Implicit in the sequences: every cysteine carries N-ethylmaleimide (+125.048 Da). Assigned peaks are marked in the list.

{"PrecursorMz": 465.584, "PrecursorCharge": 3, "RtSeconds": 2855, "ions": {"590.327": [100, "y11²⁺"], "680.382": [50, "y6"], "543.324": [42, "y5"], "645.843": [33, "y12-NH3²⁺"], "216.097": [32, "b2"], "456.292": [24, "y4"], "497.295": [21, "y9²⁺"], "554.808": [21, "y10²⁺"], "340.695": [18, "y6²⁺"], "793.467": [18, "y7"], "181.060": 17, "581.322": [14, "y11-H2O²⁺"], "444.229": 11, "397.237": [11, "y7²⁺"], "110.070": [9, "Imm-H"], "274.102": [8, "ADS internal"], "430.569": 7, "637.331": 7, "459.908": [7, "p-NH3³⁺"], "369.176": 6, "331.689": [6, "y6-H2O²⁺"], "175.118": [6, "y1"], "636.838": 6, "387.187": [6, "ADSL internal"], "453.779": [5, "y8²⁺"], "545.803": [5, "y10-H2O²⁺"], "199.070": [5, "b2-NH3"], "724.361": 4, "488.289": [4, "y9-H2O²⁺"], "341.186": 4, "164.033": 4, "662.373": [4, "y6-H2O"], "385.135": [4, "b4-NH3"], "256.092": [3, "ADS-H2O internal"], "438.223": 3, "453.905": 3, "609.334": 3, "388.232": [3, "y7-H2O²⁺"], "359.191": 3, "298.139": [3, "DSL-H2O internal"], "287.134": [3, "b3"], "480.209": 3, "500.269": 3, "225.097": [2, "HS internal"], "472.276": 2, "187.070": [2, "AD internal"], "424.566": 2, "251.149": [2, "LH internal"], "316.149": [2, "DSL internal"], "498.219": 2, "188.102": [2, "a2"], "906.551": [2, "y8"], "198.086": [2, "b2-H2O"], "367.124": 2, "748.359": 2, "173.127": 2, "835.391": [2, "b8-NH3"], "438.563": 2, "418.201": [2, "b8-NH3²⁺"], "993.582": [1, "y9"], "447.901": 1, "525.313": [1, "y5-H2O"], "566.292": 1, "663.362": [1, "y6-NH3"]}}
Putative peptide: SQADSLLHSPALR (confidence 0.99)
Explained intensity: 83%; Backbone bonds with an ion: 9 of 12; Observed mass: 1393.730 Da

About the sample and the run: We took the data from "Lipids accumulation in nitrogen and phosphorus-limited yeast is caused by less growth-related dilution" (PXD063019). Species listed for the study: Yarrowia lipolytica and Rhodotorula toruloides. Recorded for this sample: strain: IFO0880; material: cells; method: label-free data-dependent acquisition, Orbitrap Fusion Lumos. The peptides result from digestion with trypsin. Fragmentation was done with HCD.